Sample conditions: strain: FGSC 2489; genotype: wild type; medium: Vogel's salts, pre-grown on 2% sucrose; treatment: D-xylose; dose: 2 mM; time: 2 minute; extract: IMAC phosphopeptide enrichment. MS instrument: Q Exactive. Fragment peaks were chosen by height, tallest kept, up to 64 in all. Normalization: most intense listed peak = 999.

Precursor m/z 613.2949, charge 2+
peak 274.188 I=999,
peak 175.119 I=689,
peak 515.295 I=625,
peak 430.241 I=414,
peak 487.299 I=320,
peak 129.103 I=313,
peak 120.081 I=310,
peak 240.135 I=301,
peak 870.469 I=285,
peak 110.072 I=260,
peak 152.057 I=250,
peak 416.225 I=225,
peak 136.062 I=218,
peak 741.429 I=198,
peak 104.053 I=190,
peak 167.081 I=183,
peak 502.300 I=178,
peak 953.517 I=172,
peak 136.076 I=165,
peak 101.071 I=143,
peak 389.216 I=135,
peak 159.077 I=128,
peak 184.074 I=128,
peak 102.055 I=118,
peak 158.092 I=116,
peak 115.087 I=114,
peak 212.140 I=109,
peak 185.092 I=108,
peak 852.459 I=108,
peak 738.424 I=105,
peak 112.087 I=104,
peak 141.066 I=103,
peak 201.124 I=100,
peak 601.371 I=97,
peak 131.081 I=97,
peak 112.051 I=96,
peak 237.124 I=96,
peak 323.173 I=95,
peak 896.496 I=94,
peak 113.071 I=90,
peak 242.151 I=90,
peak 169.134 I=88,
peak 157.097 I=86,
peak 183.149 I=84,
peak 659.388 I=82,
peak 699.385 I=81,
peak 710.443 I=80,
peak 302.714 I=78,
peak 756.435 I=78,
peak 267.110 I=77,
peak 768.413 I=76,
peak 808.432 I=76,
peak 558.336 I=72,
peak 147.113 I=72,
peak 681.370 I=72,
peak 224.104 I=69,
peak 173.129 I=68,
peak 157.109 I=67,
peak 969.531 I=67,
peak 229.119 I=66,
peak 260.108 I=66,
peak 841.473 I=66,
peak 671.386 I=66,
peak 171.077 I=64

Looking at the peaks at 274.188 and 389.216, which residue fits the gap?
The residue matching the gap of 115.028 is aspartate (D), residue mass 115.027.

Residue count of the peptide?
It contains 11 residues.

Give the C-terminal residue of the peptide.
Arginine, R.

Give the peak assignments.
{"175.119": "y1", "274.188": "y2", "389.216": "y3", "502.300": "y4", "601.371": "y5", "159.077": "b2", "157.109": "y1-H2O", "158.092": "y1-NH3", "741.429": "y7-H3PO4", "870.469": "y8-H3PO4", "969.531": "y9-H3PO4", "141.066": "b2-H2O", "240.135": "b3-H2O", "131.081": "a2", "102.055": "imm E", "112.087": "imm R-NH3"}

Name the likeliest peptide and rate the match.
  GTVES[+79.9663]AVLDVR, 99%

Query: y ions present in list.
y1, y2, y3, y4 and y5.

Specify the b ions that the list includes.
b2.

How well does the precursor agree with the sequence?
Compared with the calculated m/z (613.2948), the error amounts to +0.1 ppm.

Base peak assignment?
The peak at m/z 274.188 is the ion y2, which here means the last 2 residues (VR), charge 1+.